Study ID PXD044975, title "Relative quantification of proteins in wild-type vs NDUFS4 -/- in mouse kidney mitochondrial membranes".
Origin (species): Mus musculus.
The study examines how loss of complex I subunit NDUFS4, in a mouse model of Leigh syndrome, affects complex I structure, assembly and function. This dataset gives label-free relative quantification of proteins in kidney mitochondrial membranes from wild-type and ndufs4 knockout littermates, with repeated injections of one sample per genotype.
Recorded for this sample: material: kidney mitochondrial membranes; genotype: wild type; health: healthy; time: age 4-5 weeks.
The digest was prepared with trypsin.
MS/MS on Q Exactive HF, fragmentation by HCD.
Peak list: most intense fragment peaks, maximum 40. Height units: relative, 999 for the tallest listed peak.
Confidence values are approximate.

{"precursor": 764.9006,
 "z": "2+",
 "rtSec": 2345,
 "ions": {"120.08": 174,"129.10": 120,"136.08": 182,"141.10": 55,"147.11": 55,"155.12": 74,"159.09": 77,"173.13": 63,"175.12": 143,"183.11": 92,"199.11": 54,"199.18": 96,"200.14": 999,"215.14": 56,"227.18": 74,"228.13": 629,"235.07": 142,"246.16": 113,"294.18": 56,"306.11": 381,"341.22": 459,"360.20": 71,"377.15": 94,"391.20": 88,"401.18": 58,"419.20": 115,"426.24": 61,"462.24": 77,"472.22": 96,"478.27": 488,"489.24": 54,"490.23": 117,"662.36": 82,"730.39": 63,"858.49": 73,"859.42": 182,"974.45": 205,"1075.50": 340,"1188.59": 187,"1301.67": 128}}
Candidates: {"NILLTN(+0.98)EQLENAR": "confident"}
Chemical formula: C64H109N19O24; Precursor error: -1.7 ppm; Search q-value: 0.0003
Ions assigned: 175.12: y1; 246.16: y2; 360.20: y3; 489.24: y4; 730.39: y6; 859.42: y7; 974.45: y8; 1075.50: y9; 1188.59: y10; 1301.67: y11; 228.13: b2; 341.22: b3; 200.14: a2; 199.18: internal IL-CO; 215.14: internal LT; 227.18: internal IL